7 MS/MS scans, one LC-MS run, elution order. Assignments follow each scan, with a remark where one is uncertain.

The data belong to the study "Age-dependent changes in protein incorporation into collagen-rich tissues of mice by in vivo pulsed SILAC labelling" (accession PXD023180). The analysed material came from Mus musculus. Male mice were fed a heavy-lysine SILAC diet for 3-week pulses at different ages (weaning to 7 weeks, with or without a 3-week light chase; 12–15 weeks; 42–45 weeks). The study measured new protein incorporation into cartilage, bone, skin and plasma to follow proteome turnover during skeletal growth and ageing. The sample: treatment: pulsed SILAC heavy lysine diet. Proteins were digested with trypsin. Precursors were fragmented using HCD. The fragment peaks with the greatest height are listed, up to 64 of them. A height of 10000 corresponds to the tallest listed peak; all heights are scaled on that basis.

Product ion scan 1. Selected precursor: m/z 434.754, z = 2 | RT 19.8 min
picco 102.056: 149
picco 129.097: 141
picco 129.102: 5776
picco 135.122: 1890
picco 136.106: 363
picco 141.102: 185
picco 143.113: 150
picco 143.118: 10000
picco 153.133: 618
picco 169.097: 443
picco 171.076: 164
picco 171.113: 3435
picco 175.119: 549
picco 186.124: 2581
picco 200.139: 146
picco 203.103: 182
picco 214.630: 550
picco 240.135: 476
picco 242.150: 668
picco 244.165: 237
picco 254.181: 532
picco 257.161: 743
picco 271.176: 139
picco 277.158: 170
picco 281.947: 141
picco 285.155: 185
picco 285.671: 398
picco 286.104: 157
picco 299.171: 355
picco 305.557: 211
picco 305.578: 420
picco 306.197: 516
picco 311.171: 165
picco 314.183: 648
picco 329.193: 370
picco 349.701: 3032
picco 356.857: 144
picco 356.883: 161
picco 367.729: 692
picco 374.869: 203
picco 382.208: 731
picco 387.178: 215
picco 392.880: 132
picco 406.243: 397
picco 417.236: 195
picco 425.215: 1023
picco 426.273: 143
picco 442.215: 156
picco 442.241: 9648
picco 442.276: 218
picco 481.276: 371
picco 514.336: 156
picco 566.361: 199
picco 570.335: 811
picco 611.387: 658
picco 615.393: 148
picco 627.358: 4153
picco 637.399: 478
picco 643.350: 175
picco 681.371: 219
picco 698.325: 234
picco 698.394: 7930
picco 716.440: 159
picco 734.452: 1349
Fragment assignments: 175.119 -> y1 +R; 329.193 -> y3 +GP; 442.241 -> y4 +P(ox); 570.335 -> y5 +K; 285.671 -> y5(2+); 627.358 -> y6 +G; 314.183 -> y6(2+); 698.394 -> y7 +A; 349.701 -> y7(2+); 406.243 -> y8(2+) +I; 171.113 -> b2 +GI; 242.150 -> b3 +A; 299.171 -> b4 +G; 425.215 -> y4-NH3; 277.158 -> y5-NH3(2+); 681.371 -> y7-NH3; 143.118 -> a2; 271.176 -> a4; 171.076 -> internal P(ox)G; 186.124 -> internal GK; 257.161 -> internal AGK
Likeliest peptide: GIAGKP(ox)GPR (likely, 75%); else anything else (long shot, 25%)

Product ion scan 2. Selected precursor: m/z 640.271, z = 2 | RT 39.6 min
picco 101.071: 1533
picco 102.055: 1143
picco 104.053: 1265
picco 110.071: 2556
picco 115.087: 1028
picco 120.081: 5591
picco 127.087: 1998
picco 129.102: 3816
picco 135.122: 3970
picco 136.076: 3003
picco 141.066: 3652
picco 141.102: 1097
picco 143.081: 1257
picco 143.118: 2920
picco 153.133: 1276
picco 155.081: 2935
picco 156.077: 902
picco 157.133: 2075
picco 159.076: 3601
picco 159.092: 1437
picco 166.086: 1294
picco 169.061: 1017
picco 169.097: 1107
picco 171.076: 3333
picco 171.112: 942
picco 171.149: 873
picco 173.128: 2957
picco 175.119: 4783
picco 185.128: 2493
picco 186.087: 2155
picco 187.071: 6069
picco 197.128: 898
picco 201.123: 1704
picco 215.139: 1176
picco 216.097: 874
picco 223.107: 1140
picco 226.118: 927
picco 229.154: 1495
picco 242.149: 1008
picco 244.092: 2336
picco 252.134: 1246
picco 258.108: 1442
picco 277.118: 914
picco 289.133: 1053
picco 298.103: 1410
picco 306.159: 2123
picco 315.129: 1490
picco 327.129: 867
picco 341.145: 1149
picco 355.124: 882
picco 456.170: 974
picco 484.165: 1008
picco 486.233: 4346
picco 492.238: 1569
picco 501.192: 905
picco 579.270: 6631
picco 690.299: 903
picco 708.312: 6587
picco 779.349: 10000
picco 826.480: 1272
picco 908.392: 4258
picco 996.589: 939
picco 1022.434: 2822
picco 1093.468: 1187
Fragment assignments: 175.119 -> y1 +R; 306.159 -> y2 +M; 492.238 -> y3 +W; 579.270 -> y4 +S; 708.312 -> y5 +E; 779.349 -> y6 +A; 908.392 -> y7 +E; 1022.434 -> y8 +N; 1093.468 -> y9 +A; 187.071 -> b2 +AD; 258.108 -> b3 +A; 501.192 -> b5 +NE; 289.133 -> y2-NH3; 690.299 -> y5-H2O; 169.061 -> b2-H2O; 355.124 -> b4-NH3; 484.165 -> b5-NH3; 159.076 -> a2; 186.087 -> internal AN; 216.097 -> internal NE-CO; 244.092 -> internal NE; 315.129 -> internal ANE; 102.055 -> immonium E; 104.053 -> immonium M; 159.092 -> immonium W
Likeliest peptide: ADANEAESWMR (near certain, 99%)
Modifications: none
Termini: one end was not made by the enzyme
Residues whose order the peaks leave open: A1-D2

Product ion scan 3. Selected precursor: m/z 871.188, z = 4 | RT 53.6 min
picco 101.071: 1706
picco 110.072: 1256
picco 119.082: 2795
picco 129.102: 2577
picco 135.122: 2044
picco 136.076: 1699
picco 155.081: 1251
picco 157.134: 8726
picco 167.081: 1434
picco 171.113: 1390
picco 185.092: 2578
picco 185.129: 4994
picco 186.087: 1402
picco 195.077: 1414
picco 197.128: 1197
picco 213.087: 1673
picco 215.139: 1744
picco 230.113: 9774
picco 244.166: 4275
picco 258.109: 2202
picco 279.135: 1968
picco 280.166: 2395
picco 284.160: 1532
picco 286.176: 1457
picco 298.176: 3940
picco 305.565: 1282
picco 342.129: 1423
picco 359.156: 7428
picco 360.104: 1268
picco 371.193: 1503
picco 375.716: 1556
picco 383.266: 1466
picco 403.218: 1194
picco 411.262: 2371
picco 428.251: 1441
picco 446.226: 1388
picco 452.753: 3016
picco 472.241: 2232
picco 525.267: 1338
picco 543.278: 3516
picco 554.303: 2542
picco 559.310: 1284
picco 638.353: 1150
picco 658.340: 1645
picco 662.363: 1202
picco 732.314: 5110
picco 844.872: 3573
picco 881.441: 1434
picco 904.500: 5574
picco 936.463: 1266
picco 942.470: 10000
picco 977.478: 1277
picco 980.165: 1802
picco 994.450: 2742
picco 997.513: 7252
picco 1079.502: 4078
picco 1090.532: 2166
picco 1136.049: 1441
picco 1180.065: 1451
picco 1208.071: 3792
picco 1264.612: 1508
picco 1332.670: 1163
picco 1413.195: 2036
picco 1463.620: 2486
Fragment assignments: 244.166 -> y2 +PK; 977.478 -> y9; 1463.620 -> y13; 732.314 -> y13(2+); 844.872 -> y16(2+) +PGA; 994.450 -> y19(2+) +GKN; 1079.502 -> y21(2+) +GL; 1136.049 -> y22(2+) +I; 1208.071 -> y24(2+) +GS; 1264.612 -> y25(2+) +L; 1413.195 -> y28(2+) +PSL; 942.470 -> y28(3+); 980.165 -> y29(3+) +L; 185.129 -> b2 +AI; 286.176 -> b3 +T; 543.278 -> b5 +QE; 129.102 -> y1-H2O; 525.267 -> b5-H2O; 638.353 -> b6-H2O; 157.134 -> a2; 280.166 -> internal LPS-H2O; 298.176 -> internal LPS; 359.156 -> internal TQE; 371.193 -> internal QEL; 411.262 -> internal LPSL; 472.241 -> internal ITQE; 101.071 -> immonium Q
Likeliest peptide: AITQELPSLLGSIGLGKNPGAPNC(cam)DKTGC(cam)GETPK selected as M+1 (very likely, 90%)
Modifications: carbamidomethylation on C24 and carbamidomethylation on C29
Residues whose order the peaks leave open: A1-I2, Q4-E5, P7-L9, G11-S12, G14-L15, G16-N18, P19-A21, P22-D25, K26-T32, P33-K34

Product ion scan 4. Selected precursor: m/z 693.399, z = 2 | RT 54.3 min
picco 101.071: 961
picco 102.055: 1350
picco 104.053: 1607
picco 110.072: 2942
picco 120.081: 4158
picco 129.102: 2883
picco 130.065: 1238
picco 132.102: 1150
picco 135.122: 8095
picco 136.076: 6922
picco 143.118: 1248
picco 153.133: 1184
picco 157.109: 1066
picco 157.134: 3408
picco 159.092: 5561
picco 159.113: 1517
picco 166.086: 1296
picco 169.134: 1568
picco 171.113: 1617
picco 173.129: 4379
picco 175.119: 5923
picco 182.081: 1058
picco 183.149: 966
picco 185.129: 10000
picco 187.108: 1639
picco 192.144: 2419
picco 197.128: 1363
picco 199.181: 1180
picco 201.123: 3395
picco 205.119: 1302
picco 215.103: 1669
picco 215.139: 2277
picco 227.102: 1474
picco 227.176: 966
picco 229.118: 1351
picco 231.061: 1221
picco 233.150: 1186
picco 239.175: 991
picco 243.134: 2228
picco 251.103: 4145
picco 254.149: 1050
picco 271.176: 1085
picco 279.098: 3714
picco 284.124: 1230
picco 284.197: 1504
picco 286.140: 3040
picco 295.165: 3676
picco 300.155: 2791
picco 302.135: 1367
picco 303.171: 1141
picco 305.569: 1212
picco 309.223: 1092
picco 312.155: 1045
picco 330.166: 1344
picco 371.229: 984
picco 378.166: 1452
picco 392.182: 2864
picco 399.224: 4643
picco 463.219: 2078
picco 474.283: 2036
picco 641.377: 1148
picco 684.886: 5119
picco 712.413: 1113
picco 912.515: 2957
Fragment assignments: none
Likeliest peptide: no confident match

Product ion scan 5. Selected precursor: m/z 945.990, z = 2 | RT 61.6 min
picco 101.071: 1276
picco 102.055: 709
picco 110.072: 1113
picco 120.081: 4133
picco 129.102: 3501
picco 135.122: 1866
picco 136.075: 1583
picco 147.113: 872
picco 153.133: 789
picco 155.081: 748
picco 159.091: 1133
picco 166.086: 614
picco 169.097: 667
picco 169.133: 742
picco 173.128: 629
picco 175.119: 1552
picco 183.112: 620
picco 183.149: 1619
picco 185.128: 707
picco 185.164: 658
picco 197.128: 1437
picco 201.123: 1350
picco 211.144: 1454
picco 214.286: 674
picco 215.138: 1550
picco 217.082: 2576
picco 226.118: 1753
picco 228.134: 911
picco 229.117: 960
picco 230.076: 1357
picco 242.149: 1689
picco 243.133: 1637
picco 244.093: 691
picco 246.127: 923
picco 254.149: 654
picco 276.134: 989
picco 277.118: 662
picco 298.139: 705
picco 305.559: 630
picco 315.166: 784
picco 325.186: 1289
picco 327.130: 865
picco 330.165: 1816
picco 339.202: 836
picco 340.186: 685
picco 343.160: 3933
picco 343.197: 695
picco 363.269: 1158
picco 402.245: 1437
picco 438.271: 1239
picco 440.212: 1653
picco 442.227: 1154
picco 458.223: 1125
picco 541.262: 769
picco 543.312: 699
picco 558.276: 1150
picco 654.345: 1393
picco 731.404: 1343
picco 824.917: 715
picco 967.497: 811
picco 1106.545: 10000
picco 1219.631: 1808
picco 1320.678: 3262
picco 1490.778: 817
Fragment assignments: 175.119 -> y1 +R; 402.245 -> y3 +QV; 731.404 -> y6 +TLD; 1106.545 -> y9 +PYD; 1219.631 -> y10 +L; 1320.678 -> y11 +T; 1490.778 -> y13 +GI; 217.082 -> b2 +SE; 330.165 -> b3 +I; 458.223 -> b5 +AG; 440.212 -> b5-H2O; 654.345 -> b7-H2O; 242.149 -> internal IAG; 343.160 -> internal DQV; 343.197 -> internal AGIT; 101.071 -> immonium Q; 102.055 -> immonium E; 136.075 -> immonium Y
Likeliest peptide: SEIAGITLPYDTLDQVR (near certain, 99%)
Modifications: none
Termini: one end was not made by the enzyme
Residues whose order the peaks leave open: S1-E2, P9-D11, T12-D14, Q15-V16

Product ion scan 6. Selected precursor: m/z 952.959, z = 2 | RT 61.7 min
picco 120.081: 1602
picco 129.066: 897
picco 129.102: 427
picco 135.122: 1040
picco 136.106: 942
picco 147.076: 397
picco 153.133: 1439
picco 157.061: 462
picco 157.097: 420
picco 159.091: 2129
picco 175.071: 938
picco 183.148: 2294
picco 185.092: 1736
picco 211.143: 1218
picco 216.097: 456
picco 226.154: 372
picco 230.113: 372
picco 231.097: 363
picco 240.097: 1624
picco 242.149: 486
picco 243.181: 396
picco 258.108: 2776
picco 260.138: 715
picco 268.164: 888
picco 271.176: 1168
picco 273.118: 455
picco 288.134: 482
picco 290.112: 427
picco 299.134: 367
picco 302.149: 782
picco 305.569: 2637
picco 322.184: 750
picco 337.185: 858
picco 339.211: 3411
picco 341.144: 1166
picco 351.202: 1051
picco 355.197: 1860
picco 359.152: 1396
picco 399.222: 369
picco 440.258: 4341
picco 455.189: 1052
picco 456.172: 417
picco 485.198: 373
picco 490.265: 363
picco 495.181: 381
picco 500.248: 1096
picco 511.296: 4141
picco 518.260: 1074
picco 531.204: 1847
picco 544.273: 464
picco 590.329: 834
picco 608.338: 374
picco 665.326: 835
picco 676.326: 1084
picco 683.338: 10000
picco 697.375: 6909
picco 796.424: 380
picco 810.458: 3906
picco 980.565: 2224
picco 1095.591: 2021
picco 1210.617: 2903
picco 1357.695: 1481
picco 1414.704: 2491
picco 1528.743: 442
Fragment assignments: 153.133 -> y1 +K(+6); 339.211 -> y2 +W; 440.258 -> y3 +T; 511.296 -> y4 +A; 697.375 -> y5 +W; 810.458 -> y6 +I; 980.565 -> y8 +GI; 1095.591 -> y9 +D; 1210.617 -> y10 +D; 1357.695 -> y11 +F; 1414.704 -> y12 +G; 1528.743 -> y13 +N; 175.071 -> b2 +SS; 135.122 -> y1-H2O; 136.106 -> y1-NH3; 322.184 -> y2-NH3; 157.061 -> b2-H2O; 258.108 -> b3-H2O; 359.152 -> b4-H2O; 531.204 -> b6-NH3; 147.076 -> a2; 216.097 -> internal TN; 260.138 -> internal TW-CO; 273.118 -> internal TNG; 288.134 -> internal TW; 399.222 -> internal DGII; 120.081 -> immonium F; 159.091 -> immonium W
Likeliest peptide: SSTTNGFDDGIIWATWK(+6) (near certain, 99%)
Modifications: a heavy SILAC label on K17
Residues whose order the peaks leave open: G10-I11

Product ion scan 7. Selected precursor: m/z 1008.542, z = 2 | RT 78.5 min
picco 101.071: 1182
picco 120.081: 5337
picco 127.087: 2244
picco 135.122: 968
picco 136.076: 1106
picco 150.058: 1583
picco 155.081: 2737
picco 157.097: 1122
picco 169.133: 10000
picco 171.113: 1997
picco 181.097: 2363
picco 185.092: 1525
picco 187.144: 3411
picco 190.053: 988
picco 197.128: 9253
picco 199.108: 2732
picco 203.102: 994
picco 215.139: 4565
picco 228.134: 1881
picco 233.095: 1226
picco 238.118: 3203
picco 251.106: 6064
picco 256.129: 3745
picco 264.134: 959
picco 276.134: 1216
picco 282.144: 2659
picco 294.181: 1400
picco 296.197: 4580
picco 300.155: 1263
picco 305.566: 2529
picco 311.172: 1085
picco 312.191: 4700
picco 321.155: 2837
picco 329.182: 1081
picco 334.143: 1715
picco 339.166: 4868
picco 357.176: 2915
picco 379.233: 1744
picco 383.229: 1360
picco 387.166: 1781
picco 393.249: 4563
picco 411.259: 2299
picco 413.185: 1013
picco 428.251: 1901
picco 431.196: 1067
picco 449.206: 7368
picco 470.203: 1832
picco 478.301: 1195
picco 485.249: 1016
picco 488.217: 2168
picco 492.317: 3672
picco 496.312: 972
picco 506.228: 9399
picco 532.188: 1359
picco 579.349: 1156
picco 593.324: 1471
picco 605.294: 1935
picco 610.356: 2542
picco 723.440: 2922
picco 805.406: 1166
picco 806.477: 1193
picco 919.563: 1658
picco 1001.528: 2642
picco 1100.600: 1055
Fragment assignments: 150.058 -> y1 +M; 251.106 -> y2 +T; 449.206 -> y4 +PT; 506.228 -> y5 +G; 605.294 -> y6 +V; 215.139 -> b2 +TL; 312.191 -> b3 +P; 411.259 -> b4 +V; 233.095 -> y2-H2O; 334.143 -> y3-H2O; 431.196 -> y4-H2O; 488.217 -> y5-H2O; 197.128 -> b2-H2O; 294.181 -> b3-H2O; 393.249 -> b4-H2O; 187.144 -> a2; 238.118 -> internal GPT-H2O; 256.129 -> internal GPT; 282.144 -> internal PTT-H2O; 296.197 -> internal VPV; 300.155 -> internal PTT; 357.176 -> internal GPTT; 383.229 -> internal PVVS; 428.251 -> internal SLNI; 492.317 -> internal PVPVV; 496.312 -> internal PVVSL; 579.349 -> internal PVPVVS; 610.356 -> internal PVVSLN; 136.076 -> immonium Y
Likeliest peptide: TLPVPVVSLNIYDVGPTTM (very likely, 90%)
Modifications: none
Termini: one end was not made by the enzyme
Residues whose order the peaks leave open: T1-L2, P5-D13, P16-T17